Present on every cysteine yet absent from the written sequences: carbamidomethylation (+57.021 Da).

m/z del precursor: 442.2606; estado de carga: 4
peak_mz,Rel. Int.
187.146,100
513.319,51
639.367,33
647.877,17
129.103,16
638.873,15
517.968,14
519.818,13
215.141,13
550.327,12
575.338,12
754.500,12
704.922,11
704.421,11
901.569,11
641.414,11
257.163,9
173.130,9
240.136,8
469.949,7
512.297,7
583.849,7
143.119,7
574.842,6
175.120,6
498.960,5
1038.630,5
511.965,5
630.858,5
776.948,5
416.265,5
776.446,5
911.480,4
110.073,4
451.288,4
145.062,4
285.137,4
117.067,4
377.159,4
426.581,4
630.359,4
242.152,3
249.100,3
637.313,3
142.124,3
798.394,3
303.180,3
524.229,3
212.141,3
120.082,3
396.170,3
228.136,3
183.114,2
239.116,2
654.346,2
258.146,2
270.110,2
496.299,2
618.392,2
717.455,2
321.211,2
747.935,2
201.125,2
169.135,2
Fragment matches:
ion	m/z
y1	175.120
y2	303.180
y3	416.265
y4	513.319
y4²⁺	257.163
y5	641.414
y5²⁺	321.211
y6	754.500
y7	901.569
y7²⁺	451.288
y8	1038.630
y8²⁺	519.818
y9²⁺	583.849
y10²⁺	647.877
y11²⁺	704.421
y11³⁺	469.949
y12²⁺	747.935
y12³⁺	498.960
y13²⁺	776.446
y13³⁺	517.968
b2	215.141
y9-NH3²⁺	575.338
y10-NH3²⁺	639.367
a2	187.146
int(GS-CO)	117.067
int(GS)	145.062
int(SI-CO)	173.130
int(SI-H2O)	183.114
int(SI)	201.125
int(LGS-H2O)	240.136
int(IQ)	242.152
int(LGS)	258.146
int(HF)	285.137
immonium H	110.073
immonium F	120.082
y11²⁺ iso1	704.922
y13²⁺ iso1	776.948
Putative peptide: TLGSIQQHFLKPLQR (prob. 99%)
Mods: none | Chemical formula: C80H132N24O21 | Monoisotopic mass: 1764.9999 Da | Protein match: Proto-oncogene vav (VAV1, P15498) | Location: 212-226 | Protein's organism: Homo sapiens | Precursor neutral mass: 1765.013 Da

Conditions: Origin (species): Homo sapiens. Precursors were fragmented using HCD.